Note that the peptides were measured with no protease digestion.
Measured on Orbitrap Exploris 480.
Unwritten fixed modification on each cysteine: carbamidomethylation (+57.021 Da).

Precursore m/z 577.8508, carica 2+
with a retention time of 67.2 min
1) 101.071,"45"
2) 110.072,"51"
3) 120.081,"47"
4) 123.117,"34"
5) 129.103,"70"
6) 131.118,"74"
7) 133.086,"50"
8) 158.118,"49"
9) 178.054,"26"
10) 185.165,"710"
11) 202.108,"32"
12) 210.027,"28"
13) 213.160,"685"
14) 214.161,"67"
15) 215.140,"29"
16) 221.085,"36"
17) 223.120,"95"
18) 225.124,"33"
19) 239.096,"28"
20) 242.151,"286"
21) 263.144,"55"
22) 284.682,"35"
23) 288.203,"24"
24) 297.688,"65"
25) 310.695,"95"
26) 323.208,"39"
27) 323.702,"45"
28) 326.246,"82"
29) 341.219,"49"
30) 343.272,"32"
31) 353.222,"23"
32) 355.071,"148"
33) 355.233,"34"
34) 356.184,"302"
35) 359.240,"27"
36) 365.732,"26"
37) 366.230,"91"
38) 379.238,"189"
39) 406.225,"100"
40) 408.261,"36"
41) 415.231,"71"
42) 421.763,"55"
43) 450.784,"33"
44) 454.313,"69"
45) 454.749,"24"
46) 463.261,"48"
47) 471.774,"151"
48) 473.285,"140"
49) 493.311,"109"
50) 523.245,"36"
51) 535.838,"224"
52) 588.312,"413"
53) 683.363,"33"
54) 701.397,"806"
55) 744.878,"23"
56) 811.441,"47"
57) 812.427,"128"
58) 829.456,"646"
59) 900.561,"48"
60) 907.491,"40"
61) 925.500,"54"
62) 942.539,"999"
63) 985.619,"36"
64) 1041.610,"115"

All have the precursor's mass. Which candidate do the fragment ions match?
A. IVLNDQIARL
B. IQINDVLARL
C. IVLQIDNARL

C

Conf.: 0.99
Fragment assignments: 101.071 [immonium Q] | 185.165 [a2] | 213.160 [b2] | 214.161 [b2 M+1] | 242.151 [int LQ] | 288.203 [y2] | 326.246 [b3] | 341.219 [int VLQ] | 355.233 [int LQI] | 359.240 [y3] | 406.225 [y7-H2O^2] | 415.231 [y7^2] | 463.261 [y8-NH3^2] | 471.774 [y8^2] | 473.285 [y4] | 588.312 [y5] | 701.397 [y6] | 811.441 [y7-H2O] | 812.427 [y7-NH3] | 829.456 [y7] | 942.539 [y8] | 1041.610 [y9]